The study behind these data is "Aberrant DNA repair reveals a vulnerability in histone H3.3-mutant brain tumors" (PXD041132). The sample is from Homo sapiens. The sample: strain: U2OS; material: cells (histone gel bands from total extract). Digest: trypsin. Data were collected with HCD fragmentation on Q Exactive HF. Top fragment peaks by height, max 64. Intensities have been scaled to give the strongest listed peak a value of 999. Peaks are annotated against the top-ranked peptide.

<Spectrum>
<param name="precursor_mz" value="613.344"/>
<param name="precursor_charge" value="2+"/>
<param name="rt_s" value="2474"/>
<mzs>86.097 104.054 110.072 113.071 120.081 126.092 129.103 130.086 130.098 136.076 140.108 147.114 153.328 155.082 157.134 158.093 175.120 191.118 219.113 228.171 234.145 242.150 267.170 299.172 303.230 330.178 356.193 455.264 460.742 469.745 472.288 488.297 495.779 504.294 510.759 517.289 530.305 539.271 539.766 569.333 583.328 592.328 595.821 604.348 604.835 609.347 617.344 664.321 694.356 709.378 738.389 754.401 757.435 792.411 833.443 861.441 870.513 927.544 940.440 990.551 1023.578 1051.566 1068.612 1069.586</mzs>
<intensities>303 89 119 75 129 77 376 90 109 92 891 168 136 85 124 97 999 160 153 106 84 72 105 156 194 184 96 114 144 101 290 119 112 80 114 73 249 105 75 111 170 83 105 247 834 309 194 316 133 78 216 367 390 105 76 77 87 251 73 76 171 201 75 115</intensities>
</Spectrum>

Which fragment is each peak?
y1 = 175.120; y4 = 472.288; y5 = 609.347; y6 = 738.389; y8²⁺ = 504.294; b2 = 219.113; b4 = 488.297; b5 = 617.344; b6 = 754.401; b8²⁺ = 469.745; b9 = 1051.566; y1-NH3 = 158.093; y4-NH3 = 455.264; y5-NH3 = 592.328; y8-NH3 = 990.551; y8-NH3²⁺ = 495.779; b7-H2O = 833.443; b8-H2O²⁺ = 460.742; b9-H2O²⁺ = 517.289; a2 = 191.118; a9 = 1023.578; precursor-H2O²⁺ = 604.348; precursor-NH3²⁺ = 604.835; imm. L/I = 86.097; imm. H = 110.072; imm. F = 120.081

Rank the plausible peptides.
AFLREHPSLR
Confidence: 0.99
Lower-ranked matches: n/a

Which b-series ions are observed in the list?
b2, b4, b5, b6, b8 and b9.

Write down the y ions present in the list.
y1, y4, y5, y6 and y8.